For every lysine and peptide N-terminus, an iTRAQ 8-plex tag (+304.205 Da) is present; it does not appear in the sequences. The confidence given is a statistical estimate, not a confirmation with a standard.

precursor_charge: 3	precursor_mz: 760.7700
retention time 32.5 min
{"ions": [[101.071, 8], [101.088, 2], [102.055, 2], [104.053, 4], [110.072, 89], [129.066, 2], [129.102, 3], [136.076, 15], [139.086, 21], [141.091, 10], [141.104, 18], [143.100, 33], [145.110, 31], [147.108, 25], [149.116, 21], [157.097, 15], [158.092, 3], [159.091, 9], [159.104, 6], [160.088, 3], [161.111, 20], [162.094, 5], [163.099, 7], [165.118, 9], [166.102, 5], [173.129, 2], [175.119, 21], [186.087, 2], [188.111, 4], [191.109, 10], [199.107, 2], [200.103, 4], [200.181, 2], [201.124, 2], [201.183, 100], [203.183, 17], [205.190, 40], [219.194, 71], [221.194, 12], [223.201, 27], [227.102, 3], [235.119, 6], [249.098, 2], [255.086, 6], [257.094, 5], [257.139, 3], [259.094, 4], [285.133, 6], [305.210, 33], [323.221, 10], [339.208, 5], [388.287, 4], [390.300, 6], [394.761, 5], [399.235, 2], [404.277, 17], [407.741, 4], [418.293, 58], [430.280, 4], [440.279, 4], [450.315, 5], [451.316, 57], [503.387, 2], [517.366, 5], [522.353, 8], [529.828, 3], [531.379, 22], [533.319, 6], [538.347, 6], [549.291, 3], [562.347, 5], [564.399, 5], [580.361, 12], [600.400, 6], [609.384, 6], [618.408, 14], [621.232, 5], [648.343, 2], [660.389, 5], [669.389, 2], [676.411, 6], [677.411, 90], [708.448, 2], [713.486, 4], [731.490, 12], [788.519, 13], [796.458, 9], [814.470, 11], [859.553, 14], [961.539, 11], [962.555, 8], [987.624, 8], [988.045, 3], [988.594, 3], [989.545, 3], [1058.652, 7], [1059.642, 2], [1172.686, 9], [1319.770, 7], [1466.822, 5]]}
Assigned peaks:
101.071,imm. Q
102.055,imm. E
110.072,imm. H
305.210,cleaved tag
339.208,y3(2+)
390.300,a1
407.741,y4(2+)
418.293,b1
451.316,y1
503.387,a2
531.379,b2
562.347,y2-H2O
580.361,y2
600.400,b3-H2O
618.408,b3
660.389,y3-NH3
677.411,y3
713.486,b4-H2O
731.490,b4
788.519,b5
796.458,y4-H2O
814.470,y4
859.553,b6
961.539,y5
987.624,b7
1058.652,b8
1172.686,b9
1319.770,b10
1466.822,b11
Potential peptides:
#1 LLSLGAQANFFHPEK [secure, 99%]
Formula: C92[13C]14H166N26[15N]2O27
Calculated monoisotopic mass: 2279.2888 Da
Error: -0.3 ppm
Intensity explained: 41%
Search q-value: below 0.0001
Residues the ladder does not order: none

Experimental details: The material is from Acanthochromis polyacanthus. The sample: material: whole brain; time: juvenile, 5 weeks old; extract: protein, tryptic peptides, SCX fractionated; mixed channels: control and elevated CO2 (short-term, long-term, inter-generational) for sensitive and tolerant parental phenotypes. For digestion, trypsin was used. Run on Q Exactive HF.